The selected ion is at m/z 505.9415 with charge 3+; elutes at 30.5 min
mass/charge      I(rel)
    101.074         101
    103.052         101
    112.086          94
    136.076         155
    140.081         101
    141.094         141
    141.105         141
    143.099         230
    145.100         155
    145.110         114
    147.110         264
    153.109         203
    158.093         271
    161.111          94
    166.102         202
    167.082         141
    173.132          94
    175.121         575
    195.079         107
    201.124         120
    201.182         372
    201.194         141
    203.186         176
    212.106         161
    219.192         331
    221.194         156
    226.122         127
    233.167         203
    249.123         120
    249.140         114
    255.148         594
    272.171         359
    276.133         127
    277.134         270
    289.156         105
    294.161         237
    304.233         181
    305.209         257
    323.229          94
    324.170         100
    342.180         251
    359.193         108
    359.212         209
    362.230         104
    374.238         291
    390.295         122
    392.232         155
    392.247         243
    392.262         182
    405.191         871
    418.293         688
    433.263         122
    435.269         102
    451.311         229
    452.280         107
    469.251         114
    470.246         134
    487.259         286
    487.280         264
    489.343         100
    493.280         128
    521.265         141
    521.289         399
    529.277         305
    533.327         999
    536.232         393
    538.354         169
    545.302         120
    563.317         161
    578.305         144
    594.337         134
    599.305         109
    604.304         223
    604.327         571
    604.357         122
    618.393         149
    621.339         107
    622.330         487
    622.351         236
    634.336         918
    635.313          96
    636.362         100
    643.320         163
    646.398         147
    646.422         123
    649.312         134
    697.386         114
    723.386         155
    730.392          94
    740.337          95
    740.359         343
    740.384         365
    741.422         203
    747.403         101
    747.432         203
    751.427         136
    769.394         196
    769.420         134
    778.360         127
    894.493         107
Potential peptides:
1) (+304.21)-SETFIFQSPR (confidence 99%)
Precursor mass error: -0.6 ppm; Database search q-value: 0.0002; From protein: AP complex subunit sigma (AP3S1, A0ABI7ZLS3); Species: Felis catus; Observed mass: 1514.803 Da
Identified fragments:
634.34  y5
255.15  y2-NH3
175.12  y1
604.33  b3-H2O
622.33  b3
521.29  b2
272.17  y2
487.26  y4
158.09  y1-NH3
342.18  y3-NH3
392.25  b1
769.39  b4
594.34  a3
469.25  y4-H2O
894.49  y7
747.40  y6
730.39  y6-NH3
112.09  imm. R-NH3

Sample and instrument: Sample source (organism): Felis catus. Sample details: time: 7 days post-infection. Protease: trypsin. Instrument = TripleTOF 5600.